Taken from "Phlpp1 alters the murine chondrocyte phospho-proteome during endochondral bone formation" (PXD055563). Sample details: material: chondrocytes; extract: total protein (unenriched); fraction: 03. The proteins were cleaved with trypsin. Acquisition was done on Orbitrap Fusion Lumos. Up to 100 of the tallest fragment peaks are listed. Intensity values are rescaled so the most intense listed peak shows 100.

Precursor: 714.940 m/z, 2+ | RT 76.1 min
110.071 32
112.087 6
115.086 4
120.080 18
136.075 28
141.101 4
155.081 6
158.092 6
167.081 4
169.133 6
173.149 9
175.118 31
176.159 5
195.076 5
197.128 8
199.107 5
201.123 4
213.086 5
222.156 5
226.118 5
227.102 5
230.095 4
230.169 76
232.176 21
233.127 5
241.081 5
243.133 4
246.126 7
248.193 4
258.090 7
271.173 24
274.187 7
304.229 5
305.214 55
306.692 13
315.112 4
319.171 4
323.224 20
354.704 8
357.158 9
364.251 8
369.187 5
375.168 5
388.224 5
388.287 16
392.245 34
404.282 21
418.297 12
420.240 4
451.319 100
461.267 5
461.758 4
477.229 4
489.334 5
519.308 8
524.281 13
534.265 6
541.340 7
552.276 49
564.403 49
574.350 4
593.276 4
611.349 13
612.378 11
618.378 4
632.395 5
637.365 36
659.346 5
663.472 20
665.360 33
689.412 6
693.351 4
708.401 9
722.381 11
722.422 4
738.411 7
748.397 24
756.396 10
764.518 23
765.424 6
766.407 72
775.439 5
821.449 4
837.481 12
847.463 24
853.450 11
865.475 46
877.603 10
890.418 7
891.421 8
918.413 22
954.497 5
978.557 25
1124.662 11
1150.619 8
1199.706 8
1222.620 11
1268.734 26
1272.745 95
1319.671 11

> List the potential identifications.
1. [TMTpro]-SC[Carbamidomethyl]ITVLK[TMTpro] (0.99)

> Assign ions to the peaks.
305.214 → intact tag
357.158 → int(C[Carbamidomethyl]IT-H2O)
364.251 → a1
375.168 → int(C[Carbamidomethyl]IT)
392.245 → b1
451.319 → y1
524.281 → a2
534.265 → b2-H2O
552.276 → b2
564.403 → y2
637.365 → a3
663.472 → y3
665.360 → b3
738.411 → a4
748.397 → b4-H2O
764.518 → y4
766.407 → b4
837.481 → a5
847.463 → b5-H2O
865.475 → b5
877.603 → y5
978.557 → b6

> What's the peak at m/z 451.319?
m/z: 451.319 | Ion: y1 | Description: the last residue (K), charge 1+